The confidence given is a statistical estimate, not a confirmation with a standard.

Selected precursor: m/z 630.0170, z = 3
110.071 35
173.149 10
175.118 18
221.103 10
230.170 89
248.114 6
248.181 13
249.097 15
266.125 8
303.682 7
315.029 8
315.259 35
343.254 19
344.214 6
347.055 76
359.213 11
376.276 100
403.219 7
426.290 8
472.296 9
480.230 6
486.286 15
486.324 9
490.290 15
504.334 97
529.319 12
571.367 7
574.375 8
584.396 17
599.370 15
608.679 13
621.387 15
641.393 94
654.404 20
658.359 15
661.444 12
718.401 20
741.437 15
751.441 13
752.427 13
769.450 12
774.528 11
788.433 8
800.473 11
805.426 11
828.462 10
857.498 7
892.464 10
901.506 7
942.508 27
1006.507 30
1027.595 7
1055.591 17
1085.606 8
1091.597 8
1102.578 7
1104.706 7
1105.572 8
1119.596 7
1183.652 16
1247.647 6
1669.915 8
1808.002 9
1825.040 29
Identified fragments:
- 376.276: y1
- 504.334: y2
- 641.393: y3
- 230.170: intact tag
- 110.071: H immonium
- 315.259: a1
- 1006.507: b7
- 942.508: b7-CH4SO
- 654.404: b4-CH4SO
- 718.401: b4
- 343.254: b1
- 1055.591: b8-CH4SO
- 1183.652: b9-CH4SO
- 741.437: b5-CH4SO
- 490.290: b2
- 608.679: p-CH4SO+++
- 752.427: y4-NH3
- 751.441: y4-H2O
- 769.450: y4
- 805.426: b5
- 828.462: b6-CH4SO
- 892.464: b6
- 486.324: y2-H2O
- 266.125: QH internal
- 426.290: b2-CH4SO
- 1091.597: a8
- 1119.596: b8
- 1247.647: b9
Proposed peptide: (+229.16)-IM(+15.99)LDSSNLQHQK(+229.16) 99%
PTMs: a TMT 6/10/11-plex tag on the N-terminus, oxidation on M2 and a TMT 6/10/11-plex tag on K12
Formula: C75[13C]8H140N20[15N]2O25S
Monoisotopic mass: 1887.0290 Da
Error: +0.1 ppm
Explained intensity: 63%
Cleavages seen: 10 of 11
Source protein: Exosome complex exonuclease RRP44 (DIS3, A0A8C0RZM7)
Residues: 911-922
Protein's organism: Canis lupus
Measured neutral mass: 1887.029 Da
Residues the ladder does not order: L3-D4

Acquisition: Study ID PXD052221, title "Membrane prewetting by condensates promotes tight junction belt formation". Species: Canis lupus familiaris. The sample: strain: MDCK-II. The digestion used trypsin. The instrument in this experiment was Orbitrap Fusion Lumos.